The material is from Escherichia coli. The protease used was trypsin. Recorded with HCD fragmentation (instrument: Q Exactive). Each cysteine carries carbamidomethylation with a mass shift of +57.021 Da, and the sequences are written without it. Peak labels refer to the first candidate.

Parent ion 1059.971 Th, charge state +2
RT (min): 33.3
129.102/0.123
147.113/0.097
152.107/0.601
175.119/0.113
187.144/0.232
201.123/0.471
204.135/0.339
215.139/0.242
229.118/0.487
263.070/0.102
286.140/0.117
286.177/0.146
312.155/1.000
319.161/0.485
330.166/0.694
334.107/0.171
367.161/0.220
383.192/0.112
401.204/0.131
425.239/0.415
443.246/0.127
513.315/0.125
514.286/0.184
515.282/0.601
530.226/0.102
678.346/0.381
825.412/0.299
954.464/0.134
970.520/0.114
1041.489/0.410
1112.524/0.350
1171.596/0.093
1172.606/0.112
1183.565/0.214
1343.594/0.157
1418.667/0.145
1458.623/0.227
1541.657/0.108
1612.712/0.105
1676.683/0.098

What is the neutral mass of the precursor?
Result 2117.927 Da; calc: (m/z − 1.00728) × 2.

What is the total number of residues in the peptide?
18 amino acid residues.

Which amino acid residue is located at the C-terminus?
Lysine [K].

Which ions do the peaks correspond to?
312.155: b3-H2O
330.166: b3
515.282: y4
229.118: b2
319.161: y3
201.123: a2
425.239: b4-H2O
1041.489: y8
678.346: y5
1112.524: y9
204.135: y2
825.412: y6
215.139: internal IT
187.144: internal IT-CO
1458.623: y12
1183.565: y10
514.286: b5
334.107: internal AM(+15.99)D
1343.594: y11
286.177: internal TLA
954.464: y7
443.246: b4
129.102: y1-H2O
1541.657: y13-CH4SO
263.070: internal M(+15.99)D
1676.683: y14
147.113: y1

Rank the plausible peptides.
DITLAM(+15.99)DCAASEFYK(+68.03)DGK - confident